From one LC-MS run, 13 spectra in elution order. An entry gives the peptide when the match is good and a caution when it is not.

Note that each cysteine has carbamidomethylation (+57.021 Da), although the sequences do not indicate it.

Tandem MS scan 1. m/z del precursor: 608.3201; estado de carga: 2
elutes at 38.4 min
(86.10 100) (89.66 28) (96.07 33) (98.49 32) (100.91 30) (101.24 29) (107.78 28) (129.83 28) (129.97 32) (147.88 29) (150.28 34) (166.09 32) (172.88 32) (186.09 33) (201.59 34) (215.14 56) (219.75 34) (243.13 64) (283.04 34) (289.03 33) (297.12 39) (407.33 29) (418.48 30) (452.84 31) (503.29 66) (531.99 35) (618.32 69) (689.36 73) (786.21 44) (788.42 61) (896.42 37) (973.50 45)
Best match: LEGQVADLQSR
Reliability: 99%
Lower-ranked matches: none in contention
Labelled peaks: Imm-L/I at 86.10, int GQ at 186.09, a2 at 215.14, b2 at 243.13, y4 at 503.29, y5 at 618.32, y6 at 689.36, y7 at 788.42, y9 at 973.50

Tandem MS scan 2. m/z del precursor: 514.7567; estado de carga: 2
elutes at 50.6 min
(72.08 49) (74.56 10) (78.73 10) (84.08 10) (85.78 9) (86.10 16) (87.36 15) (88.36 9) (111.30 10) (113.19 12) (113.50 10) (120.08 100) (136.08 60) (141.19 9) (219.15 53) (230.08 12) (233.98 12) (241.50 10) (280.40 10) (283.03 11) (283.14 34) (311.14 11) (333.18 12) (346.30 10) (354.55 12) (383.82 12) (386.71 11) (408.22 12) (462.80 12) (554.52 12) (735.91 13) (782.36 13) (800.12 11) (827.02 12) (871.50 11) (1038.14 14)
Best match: VFGESTGFGK
Reliability: 60%
Lower-ranked matches: other [40%]
Labelled peaks: Imm-V at 72.08, Imm-K-NH3 at 84.08, Imm-F at 120.08, a2 at 219.15, y4 at 408.22, y8 at 782.36

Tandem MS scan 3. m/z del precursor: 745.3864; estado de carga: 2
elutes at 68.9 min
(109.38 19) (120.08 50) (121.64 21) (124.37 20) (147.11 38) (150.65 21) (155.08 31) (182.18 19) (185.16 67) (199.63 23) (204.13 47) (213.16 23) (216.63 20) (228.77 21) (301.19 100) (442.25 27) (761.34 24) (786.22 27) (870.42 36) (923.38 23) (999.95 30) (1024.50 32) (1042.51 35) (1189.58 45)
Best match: RLQDEIDATFPGK
Reliability: 90%
Lower-ranked matches: none in contention
Labelled peaks: Imm-F at 120.08, y1 at 147.11, int PG at 155.08, y2 at 204.13, y3 at 301.19, b7 at 870.42, b9-H2O at 1024.50, b9 at 1042.51, b10 at 1189.58

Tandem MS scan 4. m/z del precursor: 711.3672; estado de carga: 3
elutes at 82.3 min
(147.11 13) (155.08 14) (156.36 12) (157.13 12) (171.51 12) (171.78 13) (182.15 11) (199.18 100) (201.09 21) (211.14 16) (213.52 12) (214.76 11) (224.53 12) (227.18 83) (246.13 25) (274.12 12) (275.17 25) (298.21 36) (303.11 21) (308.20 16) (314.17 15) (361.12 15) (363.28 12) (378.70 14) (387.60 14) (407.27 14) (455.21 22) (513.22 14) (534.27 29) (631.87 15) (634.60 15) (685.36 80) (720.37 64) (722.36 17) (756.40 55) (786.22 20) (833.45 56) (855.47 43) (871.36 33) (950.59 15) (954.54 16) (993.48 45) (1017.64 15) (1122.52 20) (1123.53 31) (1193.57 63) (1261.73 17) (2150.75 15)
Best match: AACPELDNPPLVVAPNQQAK
Reliability: 90%
Lower-ranked matches: none in contention
Labelled peaks: y1 at 147.11, b3 at 303.11, int PPL at 308.20, y7++ at 378.70, int PPLV at 407.27, int PELD at 455.21, y6 at 685.36, y7 at 756.40, y8 at 855.47, b8 at 871.36, y9 at 954.54, y12 at 1261.73

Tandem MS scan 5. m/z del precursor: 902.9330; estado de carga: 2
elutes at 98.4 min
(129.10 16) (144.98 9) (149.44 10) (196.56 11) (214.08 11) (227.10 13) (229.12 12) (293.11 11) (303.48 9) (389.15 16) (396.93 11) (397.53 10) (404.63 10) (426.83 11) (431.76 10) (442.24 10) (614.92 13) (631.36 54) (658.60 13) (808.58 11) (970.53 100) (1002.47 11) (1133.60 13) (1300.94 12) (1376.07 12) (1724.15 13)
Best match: VECGPEYPELPPYVR
Reliability: 90%
Lower-ranked matches: none in contention
Labelled peaks: int PE at 227.10, b2 at 229.12, int EY at 293.11, b3 at 389.15, y5 at 631.36, y8 at 970.53, y9 at 1133.60

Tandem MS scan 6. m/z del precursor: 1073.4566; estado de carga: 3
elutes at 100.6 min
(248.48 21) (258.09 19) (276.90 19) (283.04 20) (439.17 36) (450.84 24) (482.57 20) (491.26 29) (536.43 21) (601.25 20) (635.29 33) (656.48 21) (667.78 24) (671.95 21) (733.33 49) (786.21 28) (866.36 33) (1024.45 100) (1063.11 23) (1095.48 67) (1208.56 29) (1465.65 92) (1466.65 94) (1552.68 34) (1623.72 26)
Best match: HWDPVCAYNGMTYASPCLAGCQTSTGTGR
Reliability: 90%
Lower-ranked matches: none in contention
Labelled peaks: int PC at 258.09, b3 at 439.17, y5 at 491.26, b5 at 635.29, y14++ at 733.33, b7 at 866.36, y10 at 1024.45, y11 at 1095.48, y12 at 1208.56, y14 at 1465.65, y14 iso1 at 1466.65, y15 at 1552.68, y16 at 1623.72

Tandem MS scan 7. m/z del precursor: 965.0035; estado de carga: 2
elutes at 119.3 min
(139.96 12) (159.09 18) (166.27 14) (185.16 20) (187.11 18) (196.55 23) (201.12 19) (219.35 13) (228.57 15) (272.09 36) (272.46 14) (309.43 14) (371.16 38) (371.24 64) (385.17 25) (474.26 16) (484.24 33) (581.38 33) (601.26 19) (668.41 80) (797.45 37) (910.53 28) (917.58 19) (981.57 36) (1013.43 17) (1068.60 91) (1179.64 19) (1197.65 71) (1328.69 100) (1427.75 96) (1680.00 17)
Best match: LSDSVVMESALESPIPVR
Reliability: 99%
Lower-ranked matches: none in contention
Labelled peaks: int SV at 187.11, b2 at 201.12, y3 at 371.24, b4-H2O at 385.17, b5-H2O at 484.24, y5 at 581.38, y6 at 668.41, y7 at 797.45, y8 at 910.53, y9 at 981.57, y10 at 1068.60, y11-H2O at 1179.64, y11 at 1197.65, y12 at 1328.69, y13 at 1427.75

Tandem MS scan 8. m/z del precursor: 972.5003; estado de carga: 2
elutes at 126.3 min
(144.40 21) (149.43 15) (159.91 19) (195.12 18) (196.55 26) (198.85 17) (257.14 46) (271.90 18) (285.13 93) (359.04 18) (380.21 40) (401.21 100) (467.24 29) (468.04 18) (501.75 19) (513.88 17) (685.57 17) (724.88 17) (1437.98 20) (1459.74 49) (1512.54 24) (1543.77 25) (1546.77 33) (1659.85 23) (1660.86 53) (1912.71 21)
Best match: HFLSPEVLASYAIDPER
Reliability: 90%
Lower-ranked matches: none in contention
Labelled peaks: a2 at 257.14, b2 at 285.13, b3-H2O at 380.21, y3 at 401.21, b4-H2O at 467.24, y13 at 1459.74, b14 at 1543.77, y14 at 1546.77, y15 at 1659.85

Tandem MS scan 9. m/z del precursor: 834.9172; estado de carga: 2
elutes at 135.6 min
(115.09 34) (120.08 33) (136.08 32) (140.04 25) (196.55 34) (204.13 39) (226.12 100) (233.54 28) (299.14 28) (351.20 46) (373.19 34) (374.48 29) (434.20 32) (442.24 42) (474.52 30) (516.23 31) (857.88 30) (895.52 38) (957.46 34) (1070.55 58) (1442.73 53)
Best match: EPPQFIASAFTEFGK
Reliability: 90%
Lower-ranked matches: none in contention
Labelled peaks: Imm-F at 120.08, y2 at 204.13, y3 at 351.20, int PQF at 373.19, b4-H2O at 434.20, y9 at 957.46, y10 at 1070.55, y13 at 1442.73

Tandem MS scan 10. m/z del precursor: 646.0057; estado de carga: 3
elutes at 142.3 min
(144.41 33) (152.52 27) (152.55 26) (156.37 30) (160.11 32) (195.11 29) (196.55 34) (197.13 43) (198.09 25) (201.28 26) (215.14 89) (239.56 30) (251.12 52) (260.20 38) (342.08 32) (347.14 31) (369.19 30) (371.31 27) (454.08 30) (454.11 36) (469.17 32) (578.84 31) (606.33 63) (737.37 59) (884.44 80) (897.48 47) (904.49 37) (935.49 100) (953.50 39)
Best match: ELNTRPLEVFMCSVLK
Reliability: 90%
Lower-ranked matches: none in contention
Labelled peaks: a2 at 215.14, y2 at 260.20, int CSV at 347.14, y6++ at 369.19, y5 at 606.33, y6 at 737.37, y7 at 884.44, b8-H2O at 935.49, b8 at 953.50

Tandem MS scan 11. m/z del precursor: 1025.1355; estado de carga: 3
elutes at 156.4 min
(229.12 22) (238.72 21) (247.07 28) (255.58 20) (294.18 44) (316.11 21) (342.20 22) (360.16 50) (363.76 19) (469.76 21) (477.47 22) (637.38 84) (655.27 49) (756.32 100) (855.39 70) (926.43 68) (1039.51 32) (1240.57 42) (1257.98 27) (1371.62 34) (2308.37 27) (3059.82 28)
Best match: MDLIDLEDETIDAEVMNSLAVTMDDFK
Reliability: 90%
Lower-ranked matches: none in contention
Labelled peaks: int DL at 229.12, b2 at 247.07, y2 at 294.18, int DAE at 316.11, int DLI at 342.20, b3 at 360.16, y5 at 655.27, y6 at 756.32, y7 at 855.39, y8 at 926.43, y9 at 1039.51, y11 at 1240.57, y12 at 1371.62

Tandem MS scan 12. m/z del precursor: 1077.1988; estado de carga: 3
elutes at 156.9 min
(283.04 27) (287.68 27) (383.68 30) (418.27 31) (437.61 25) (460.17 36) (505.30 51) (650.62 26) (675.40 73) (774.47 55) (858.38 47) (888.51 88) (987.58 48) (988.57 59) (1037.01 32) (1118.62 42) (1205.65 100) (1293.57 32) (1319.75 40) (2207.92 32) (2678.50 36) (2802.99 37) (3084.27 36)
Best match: SADGEVEGLTDAFTELEFLSMVNVGLSSLAK
Reliability: 90%
Lower-ranked matches: none in contention
Labelled peaks: y4 at 418.27, b5 at 460.17, y5 at 505.30, y7 at 675.40, y8 at 774.47, b9 at 858.38, y9 at 888.51, y10 at 987.58, y11 at 1118.62, y12 at 1205.65

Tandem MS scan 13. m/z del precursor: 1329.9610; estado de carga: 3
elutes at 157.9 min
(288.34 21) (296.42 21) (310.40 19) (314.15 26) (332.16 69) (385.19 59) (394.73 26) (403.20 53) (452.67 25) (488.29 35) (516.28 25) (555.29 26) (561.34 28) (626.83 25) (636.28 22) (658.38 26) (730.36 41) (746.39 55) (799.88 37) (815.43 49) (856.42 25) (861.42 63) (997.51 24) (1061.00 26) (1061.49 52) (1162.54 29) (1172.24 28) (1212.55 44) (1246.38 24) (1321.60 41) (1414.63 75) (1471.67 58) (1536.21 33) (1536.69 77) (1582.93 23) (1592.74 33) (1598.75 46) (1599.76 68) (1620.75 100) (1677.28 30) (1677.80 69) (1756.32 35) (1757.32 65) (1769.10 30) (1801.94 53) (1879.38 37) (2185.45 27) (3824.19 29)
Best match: MTPFSALGLELWSMTSDIFFDNFFITDDRNTAER
Reliability: 90%
Lower-ranked matches: none in contention
Labelled peaks: int PFS-H2O at 314.15, int PFS at 332.16, int PFSA at 403.20, int PFSAL at 516.28, b7-H2O at 730.36, y6 at 746.39, y13++ at 799.88, y7 at 861.42, y17++ at 1061.00, y17++ iso1 at 1061.49, y20++ at 1212.55, y22++ at 1321.60, y23++ at 1414.63, y13 at 1598.75, y13 iso1 at 1599.76, y27++ at 1620.75, y28++ at 1677.28, y28++ iso1 at 1677.80, y30++ at 1756.32

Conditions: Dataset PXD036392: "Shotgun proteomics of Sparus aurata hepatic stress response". The material is from Sparus aurata. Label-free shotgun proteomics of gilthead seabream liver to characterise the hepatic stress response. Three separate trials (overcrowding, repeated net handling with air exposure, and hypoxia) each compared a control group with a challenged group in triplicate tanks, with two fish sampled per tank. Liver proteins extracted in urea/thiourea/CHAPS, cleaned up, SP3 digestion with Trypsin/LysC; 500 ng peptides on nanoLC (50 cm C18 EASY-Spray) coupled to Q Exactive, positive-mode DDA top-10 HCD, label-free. Conditions of this sample: material: liver; trial: net handling; time: 45 days. The peptides result from digestion with trypsin. Analysis was carried out on Q Exactive.